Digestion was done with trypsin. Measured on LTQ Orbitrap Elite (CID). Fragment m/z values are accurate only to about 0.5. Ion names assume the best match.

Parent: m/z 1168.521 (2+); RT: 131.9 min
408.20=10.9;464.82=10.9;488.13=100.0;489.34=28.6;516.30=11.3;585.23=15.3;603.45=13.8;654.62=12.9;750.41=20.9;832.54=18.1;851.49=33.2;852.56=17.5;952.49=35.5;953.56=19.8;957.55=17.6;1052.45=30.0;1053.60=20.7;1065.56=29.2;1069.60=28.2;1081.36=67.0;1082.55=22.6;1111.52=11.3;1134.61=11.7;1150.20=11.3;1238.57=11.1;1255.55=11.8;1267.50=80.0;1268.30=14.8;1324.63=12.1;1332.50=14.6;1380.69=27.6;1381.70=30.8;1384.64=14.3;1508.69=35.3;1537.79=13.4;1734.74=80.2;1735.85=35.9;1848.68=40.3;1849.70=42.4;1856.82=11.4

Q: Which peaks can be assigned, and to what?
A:
m/z 603.45: y5
m/z 750.41: y6 +M(+15.99)
m/z 851.49: y7 +T
m/z 952.49: y8 +T
m/z 1081.36: y9 +E
m/z 1267.50: y10 +W
m/z 1380.69: y11 +L
m/z 1508.69: y12 +Q
m/z 1734.74: y14 +PE
m/z 1069.60: b10
m/z 1255.55: b11 +W
m/z 1384.64: b12 +E
m/z 1052.45: b10-NH3
m/z 1238.57: b11-NH3
m/z 488.13: b5 or y4
m/z 585.23: b6-NH3 or y5-H2O
m/z 1848.68: y15 or b16
m/z 852.56: y7 iso1
m/z 953.56: y8 iso1
m/z 1053.60: b10-NH3 iso1
m/z 1082.55: y9 iso1
m/z 1735.85: y14 iso1

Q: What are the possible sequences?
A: GLGEMNPEQLWETTM(+15.99)DPESR (0.99)

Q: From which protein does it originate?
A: DNA gyrase subunit B (gyrB, P0AES7), residues 741 to 760.